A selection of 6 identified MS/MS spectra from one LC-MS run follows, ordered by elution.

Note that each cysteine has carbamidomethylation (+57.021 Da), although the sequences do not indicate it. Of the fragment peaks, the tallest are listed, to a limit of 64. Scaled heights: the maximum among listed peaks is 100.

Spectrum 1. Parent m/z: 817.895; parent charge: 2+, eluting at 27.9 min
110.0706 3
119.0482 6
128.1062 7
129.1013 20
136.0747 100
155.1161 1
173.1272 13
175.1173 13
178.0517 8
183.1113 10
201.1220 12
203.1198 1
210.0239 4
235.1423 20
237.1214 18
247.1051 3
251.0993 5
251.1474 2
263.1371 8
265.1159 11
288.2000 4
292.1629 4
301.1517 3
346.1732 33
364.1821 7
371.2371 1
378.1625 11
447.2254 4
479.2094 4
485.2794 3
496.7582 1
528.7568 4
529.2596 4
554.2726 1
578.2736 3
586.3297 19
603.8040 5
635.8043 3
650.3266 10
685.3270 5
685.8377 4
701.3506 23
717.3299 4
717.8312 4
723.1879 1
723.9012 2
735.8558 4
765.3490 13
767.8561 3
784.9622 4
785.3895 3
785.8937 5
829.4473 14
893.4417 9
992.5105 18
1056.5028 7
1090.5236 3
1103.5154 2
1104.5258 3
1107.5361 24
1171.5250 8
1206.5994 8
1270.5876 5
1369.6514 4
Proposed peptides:
#1 VTYVDYKDTNM[+15.9949]LR with an M+1 precursor - 0.99
Modified residues: oxidation on M11 | Share of listed intensity explained: 82% | Protein match: Small ribosomal subunit protein bS18A (rpsR1, P66470) | Residues: 21-33
Annotation:
ion	m/z
Imm-Y	136.0747
a(2)	173.1272
y(1)	175.1173
b(2)-H2O	183.1113
b(2)	201.1220
internal YV-CO	235.1423
internal TY-CO	237.1214
internal TY-H2O	247.1051
internal YV	263.1371
internal TY	265.1159
y(2)	288.2000
internal YK	292.1629
b(3)-H2O	346.1732
b(3)	364.1821
y(3)-CH4SO	371.2371
internal YVD	378.1625
y(7)++	447.2254
internal TYVD	479.2094
y(4)-CH4SO	485.2794
y(8)-CH4SO++	496.7582
y(8)++	528.7568
y(8)++ isotope	529.2596
b(5)	578.2736
y(10)-CH4SO++	603.8040
y(10)++	635.8043
y(5)	650.3266
y(6)-CH4SO	701.3506
y(11)++	717.3299
y(11)++ isotope	717.8312
y(12)-CH4SO++	735.8558
y(6)	765.3490
y(12)++	767.8561
parent-CH4SO++	785.3895
parent-CH4SO++ isotope	785.8937
y(7)-CH4SO	829.4473
y(7)	893.4417
y(8)-CH4SO	992.5105
y(8)	1056.5028
y(9)-CH4SO	1107.5361
y(9)	1171.5250
y(10)-CH4SO	1206.5994
y(10)	1270.5876
y(11)-CH4SO	1369.6514

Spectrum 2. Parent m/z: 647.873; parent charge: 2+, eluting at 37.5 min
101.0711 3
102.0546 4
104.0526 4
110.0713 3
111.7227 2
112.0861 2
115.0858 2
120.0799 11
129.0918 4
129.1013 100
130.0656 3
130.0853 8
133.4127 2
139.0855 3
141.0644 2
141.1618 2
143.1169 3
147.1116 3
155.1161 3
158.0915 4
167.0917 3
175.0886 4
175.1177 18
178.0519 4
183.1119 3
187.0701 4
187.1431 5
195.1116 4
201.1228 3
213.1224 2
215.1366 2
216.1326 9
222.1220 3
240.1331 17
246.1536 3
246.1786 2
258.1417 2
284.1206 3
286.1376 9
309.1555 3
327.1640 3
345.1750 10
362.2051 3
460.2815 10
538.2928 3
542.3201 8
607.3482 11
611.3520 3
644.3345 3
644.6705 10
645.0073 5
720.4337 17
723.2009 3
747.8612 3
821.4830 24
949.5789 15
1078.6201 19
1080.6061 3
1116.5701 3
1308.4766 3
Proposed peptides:
#1 SKEKTLFTIAR with an M+1 precursor - 0.90
Modified residues: none | Share of listed intensity explained: 38% | Protein match: Small ribosomal subunit protein uS4 (rpsD, Q9KXP5) | Residues: 145-155
Annotation:
ion	m/z
Imm-E	102.0546
Imm-R-NH3	112.0861
Imm-F	120.0799
y(1)-NH3	158.0915
y(1)	175.1177
b(2)	216.1326
y(2)	246.1536
b(3)-H2O	327.1640
b(3)	345.1750
internal TLF	362.2051
y(4)	460.2815
y(5)	607.3482
y(6)	720.4337
y(7)	821.4830
y(8)	949.5789
y(9)	1078.6201

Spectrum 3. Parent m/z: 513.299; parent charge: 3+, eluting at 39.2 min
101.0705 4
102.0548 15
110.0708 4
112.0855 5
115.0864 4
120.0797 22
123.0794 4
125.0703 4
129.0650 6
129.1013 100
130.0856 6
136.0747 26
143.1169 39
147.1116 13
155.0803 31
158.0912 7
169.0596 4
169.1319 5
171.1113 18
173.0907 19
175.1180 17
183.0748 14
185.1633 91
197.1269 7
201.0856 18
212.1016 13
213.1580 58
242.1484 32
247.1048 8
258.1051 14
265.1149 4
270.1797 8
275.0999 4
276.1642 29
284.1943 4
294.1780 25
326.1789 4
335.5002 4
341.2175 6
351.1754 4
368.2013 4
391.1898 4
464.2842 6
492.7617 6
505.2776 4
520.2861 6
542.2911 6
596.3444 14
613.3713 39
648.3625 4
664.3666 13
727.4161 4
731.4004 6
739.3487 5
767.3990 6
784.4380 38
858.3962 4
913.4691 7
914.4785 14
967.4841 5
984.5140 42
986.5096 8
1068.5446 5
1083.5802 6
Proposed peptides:
#1 AGIVLVAEGNPNRVK with an M+1 precursor - 0.99
Modified residues: none | Share of listed intensity explained: 42% | Protein match: Integral membrane protein (SCO2196, Q9S2P0) | Residues: 129-143
Annotation:
ion	m/z
a(2)	101.0705
Imm-E	102.0548
Imm-R-NH3	112.0855
b(2)	129.0650
y(1)-H2O	129.1013
y(1)-NH3	130.0856
y(1)	147.1116
b(3)	242.1484
internal AEG	258.1051
internal GIV	270.1797
internal LVA	284.1943
b(4)	341.2175
internal PNR	368.2013
y(9)++	492.7617
y(10)++	542.2911
y(5)-NH3	596.3444
y(5)	613.3713
y(12)++	648.3625
y(6)	727.4161
y(7)	784.4380
y(8)	913.4691
y(8) isotope	914.4785
y(9)-NH3	967.4841
y(9)	984.5140
y(10)	1083.5802

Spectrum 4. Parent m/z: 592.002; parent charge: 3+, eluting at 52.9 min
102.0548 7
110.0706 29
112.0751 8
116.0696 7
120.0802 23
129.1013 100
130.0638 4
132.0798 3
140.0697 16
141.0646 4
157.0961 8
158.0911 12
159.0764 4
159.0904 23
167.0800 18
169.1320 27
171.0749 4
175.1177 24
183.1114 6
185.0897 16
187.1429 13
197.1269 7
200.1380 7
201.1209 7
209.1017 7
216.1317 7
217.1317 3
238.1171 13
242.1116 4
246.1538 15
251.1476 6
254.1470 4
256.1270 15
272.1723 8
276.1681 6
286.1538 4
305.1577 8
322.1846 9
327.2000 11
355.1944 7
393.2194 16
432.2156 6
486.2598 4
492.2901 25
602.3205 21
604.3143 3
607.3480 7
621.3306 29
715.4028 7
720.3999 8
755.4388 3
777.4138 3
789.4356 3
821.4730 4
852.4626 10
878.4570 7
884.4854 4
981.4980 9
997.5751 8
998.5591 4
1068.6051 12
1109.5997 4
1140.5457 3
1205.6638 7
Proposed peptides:
#1 PVGTTIHAIELRPGGGAK - 0.98
Modified residues: none | Share of listed intensity explained: 35% | Protein match: Large ribosomal subunit protein uL2 (rplB, Q9L0D7) | Residues: 137-154 | Cleavage: one end was not made by the enzyme
Annotation:
ion	m/z
Imm-E	102.0548
Imm-H	110.0706
y(1)-H2O	129.1013
a(2)	169.1320
b(2)	197.1269
y(2)-H2O	200.1380
y(2)-NH3	201.1209
b(3)	254.1470
a(4)	327.2000
b(4)	355.1944
y(6)	486.2598
y(8)	755.4388
b(8)	777.4138
y(16)++	789.4356
y(9)	884.4854
y(10)	997.5751
y(11)	1068.6051
y(12)	1205.6638

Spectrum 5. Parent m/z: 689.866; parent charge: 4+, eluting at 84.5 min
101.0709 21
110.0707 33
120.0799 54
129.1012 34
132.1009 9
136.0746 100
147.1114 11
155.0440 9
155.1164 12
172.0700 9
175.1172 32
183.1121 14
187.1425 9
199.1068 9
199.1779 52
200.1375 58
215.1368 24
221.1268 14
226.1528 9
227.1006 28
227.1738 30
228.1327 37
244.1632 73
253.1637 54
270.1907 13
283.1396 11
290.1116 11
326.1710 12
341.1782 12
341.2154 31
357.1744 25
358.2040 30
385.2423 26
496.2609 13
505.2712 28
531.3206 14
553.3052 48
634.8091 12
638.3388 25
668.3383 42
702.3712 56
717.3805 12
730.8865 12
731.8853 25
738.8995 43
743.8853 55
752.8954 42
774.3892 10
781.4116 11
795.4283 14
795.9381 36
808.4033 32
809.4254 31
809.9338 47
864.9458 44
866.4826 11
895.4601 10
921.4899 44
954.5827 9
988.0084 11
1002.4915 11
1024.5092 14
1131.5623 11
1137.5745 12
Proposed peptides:
#1 LRPGEPPTREAAQTLLENLYFNPK with an M+2 precursor - 0.98
Modified residues: none | Share of listed intensity explained: 71% | Protein match: DNA-directed RNA polymerase subunit beta (rpoB, Q9L0L0) | Residues: 269-292
Annotation:
ion	m/z
Imm-Q	101.0709
Imm-F	120.0799
y(1)-H2O	129.1012
Imm-Y	136.0746
y(1)	147.1114
b(3)-H2O++	175.1172
internal TL-CO	187.1425
internal PT	199.1068
internal LL-CO	199.1779
internal NL-CO	200.1375
internal TL	215.1368
y(2)-H2O	226.1528
internal EP	227.1006
internal LL	227.1738
internal NL	228.1327
y(2)	244.1632
b(2)-NH3	253.1637
b(2)	270.1907
y(3)-NH3	341.1782
internal LEN	357.1744
y(3)	358.2040
y(4)	505.2712
b(5)	553.3052
b(12)++	638.3388
y(5)	668.3383
b(13)++	702.3712
y(12)-NH3++	731.8853
b(14)-H2O++	743.8853
b(14)++	752.8954
y(6)	781.4116
b(15)++	809.4254
b(15)++ isotope	809.9338
y(7)	895.4601
b(17)-H2O++	921.4899
y(8)	1024.5092
y(9)	1137.5745

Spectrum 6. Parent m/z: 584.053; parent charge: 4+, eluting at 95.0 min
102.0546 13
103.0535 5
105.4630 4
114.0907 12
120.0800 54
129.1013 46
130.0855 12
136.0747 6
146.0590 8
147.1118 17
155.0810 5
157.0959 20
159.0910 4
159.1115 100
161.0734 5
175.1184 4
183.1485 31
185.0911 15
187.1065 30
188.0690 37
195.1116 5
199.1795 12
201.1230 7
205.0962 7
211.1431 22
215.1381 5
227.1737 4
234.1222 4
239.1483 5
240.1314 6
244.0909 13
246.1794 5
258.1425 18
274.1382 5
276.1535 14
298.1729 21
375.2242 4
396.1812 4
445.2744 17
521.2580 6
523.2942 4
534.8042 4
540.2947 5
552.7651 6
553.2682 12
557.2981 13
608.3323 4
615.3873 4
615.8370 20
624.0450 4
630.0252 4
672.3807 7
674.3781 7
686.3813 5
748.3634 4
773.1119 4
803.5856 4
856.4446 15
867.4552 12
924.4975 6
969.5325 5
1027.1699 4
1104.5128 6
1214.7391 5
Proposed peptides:
#1 TM[+15.9949]TERLLNELLDASN[+0.9840]GLGAAVK - 0.85
Modified residues: oxidation on M2 and deamidation on N15 | Share of listed intensity explained: 30% | Protein match: Small ribosomal subunit protein uS7 (rspG, Q9L0K4) | Residues: 115-136
Annotation:
ion	m/z
Imm-E	102.0546
y(1)-H2O	129.1013
y(1)-NH3	130.0855
y(1)	147.1118
y(3)++	159.1115
b(2)-CH4SO	185.0911
y(2)	246.1794
y(5)	445.2744
b(9)++	552.7651
b(6)	748.3634

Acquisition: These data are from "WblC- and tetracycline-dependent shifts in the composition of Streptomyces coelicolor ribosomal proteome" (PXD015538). Derived from Streptomyces coelicolor A3(2). YEME cultures treated with 0.25 µg/ml tetracycline for 2 h; 70S ribosomes purified by sucrose gradient, urea denatured, reduced, alkylated, trypsin digested, C18 cleaned; nanoLC C18 100 min gradient, Q Exactive HCD, label-free quantification in MaxQuant. Peptides were generated by digestion with trypsin. Instrument: Q Exactive, HCD.